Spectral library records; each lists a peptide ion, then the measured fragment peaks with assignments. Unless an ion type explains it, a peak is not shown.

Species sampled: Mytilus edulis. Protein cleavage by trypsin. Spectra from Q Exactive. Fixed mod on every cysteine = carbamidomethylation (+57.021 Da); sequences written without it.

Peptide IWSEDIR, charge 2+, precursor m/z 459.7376
84.045 75 imm. E-H2O / 86.097 999 imm. L/I / 102.055 80 imm. E / 159.091 236 imm. W / 175.118 292 y1
271.176 306 y2-NH3 / 272.175 223 a2 / 288.202 852 y2 / 300.170 64 b2 / 332.106 70 int. SED
403.228 57 y3 / 619.302 639 y5 / 805.381 247 y6
Reliability: 99%

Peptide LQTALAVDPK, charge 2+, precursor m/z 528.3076
74.060 53 imm. T / 84.045 142 imm. Q-NH3 / 84.081 380 imm. K-NH3 / 86.096 999 imm. L/I / 101.071 96 imm. Q
129.102 380 y1-H2O / 130.086 76 y1-NH3 / 143.117 75 int. AV-CO / 147.112 195 y1 / 171.112 93 int. AV
225.123 81 b2-NH3 / 226.154 105 y2-H2O / 242.149 200 b2 / 244.165 739 y2 / 286.175 61 int. TAL
357.213 66 y7++ / 359.190 52 y3 / 642.377 58 y6 / 713.417 55 y7 / 814.464 182 y8
Reliability: 99%

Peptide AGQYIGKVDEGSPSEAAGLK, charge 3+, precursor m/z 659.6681
136.075 122 imm. Y / 147.112 121 y1 / 186.087 167 int. GQ / 186.123 257 int. GK / 257.123 387 b3
285.192 80 int. GKV / 317.216 171 y3 / 386.712 355 y8++ / 388.253 158 y4 / 392.194 96 a4
398.273 87 int. IGKV / 400.218 102 int. GKVD / 420.187 154 b4 / 459.291 242 y5 / 588.338 108 y6
675.365 476 y7 / 722.870 85 y15++ / 723.366 118 y15++ 13C / 772.417 999 y8 / 859.451 120 y9
916.474 297 y10 / 1045.510 152 y11 / 1160.538 299 y12 / 1259.608 196 y13
Reliability: 99%

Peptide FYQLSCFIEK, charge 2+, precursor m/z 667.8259
101.071 257 imm. Q / 102.055 111 imm. E / 120.080 999 imm. F / 129.102 312 y1-H2O / 130.086 180 y1-NH3
136.075 969 imm. Y / 147.112 193 y1 / 173.128 48 int. LS-CO / 201.122 59 int. LS / 258.143 104 y2-H2O
276.155 57 y2 / 283.143 360 a2 / 292.127 48 int. YQ / 395.136 93 int. SCF / 439.197 52 b3
536.304 50 y4 / 696.337 99 y5 / 783.371 209 y6 / 896.448 226 y7 / 1007.478 118 y8-NH3
1024.506 137 y8
Reliability: 99%

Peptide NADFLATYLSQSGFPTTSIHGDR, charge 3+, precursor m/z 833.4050
175.118 59 y1 / 186.087 110 b2 / 187.070 47 int. AD / 216.097 59 int. SQ / 261.158 48 int. FL
301.113 109 b3 / 347.166 59 y3 / 448.175 58 b4 / 484.225 181 y4 / 492.245 69 y9++
684.336 77 y6 / 785.388 64 y7 / 886.442 59 y8 / 983.490 999 y9 / 1130.555 96 y10
1187.577 286 y11 / 1274.608 292 y12 / 1385.651 60 y13-NH3 / 1489.693 274 y14
Reliability: 99%